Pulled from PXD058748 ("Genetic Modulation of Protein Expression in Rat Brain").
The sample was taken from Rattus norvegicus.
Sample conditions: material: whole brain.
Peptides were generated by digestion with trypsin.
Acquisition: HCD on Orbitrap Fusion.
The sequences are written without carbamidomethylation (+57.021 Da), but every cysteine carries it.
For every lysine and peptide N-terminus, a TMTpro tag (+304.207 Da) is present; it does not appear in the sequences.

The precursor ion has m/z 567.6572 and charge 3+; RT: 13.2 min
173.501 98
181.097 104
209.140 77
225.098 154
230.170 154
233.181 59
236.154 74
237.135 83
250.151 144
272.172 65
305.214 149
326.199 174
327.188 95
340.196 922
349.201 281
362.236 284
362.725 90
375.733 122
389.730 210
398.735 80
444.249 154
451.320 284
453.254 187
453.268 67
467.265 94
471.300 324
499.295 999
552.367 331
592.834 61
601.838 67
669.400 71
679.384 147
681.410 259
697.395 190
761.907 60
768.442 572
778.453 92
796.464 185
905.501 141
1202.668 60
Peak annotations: 209.140 internal VH-CO, 225.098 internal HS, 237.135 internal VH, 250.151 b(2) 2+, 305.214 intact tag, 340.196 b(4)-H2O 2+, 349.201 b(4) 2+, 362.236 b(1), 389.730 b(5)-H2O 2+, 398.735 b(5) 2+, 444.249 y(5)-H2O 2+, 451.320 y(1), 453.254 y(5) 2+, 467.265 b(6) 2+, 471.300 a(2), 499.295 b(2), 552.367 y(2), 592.834 y(8)-H2O 2+, 601.838 y(8) 2+, 669.400 a(4), 679.384 b(4)-H2O, 681.410 y(3), 697.395 b(4), 768.442 y(4), 778.453 b(5)-H2O, 796.464 b(5), 905.501 y(5), 1202.668 y(8)
First choice: GHPTVHSETK
ID confidence: 99%
Explained intensity: 85%; Source protein: ADAM metallopeptidase domain 11 (Adam11, D4A6U1); Protein positions: 195-204; Organism: Rattus norvegicus; Residues whose order the peaks leave open: P3-T4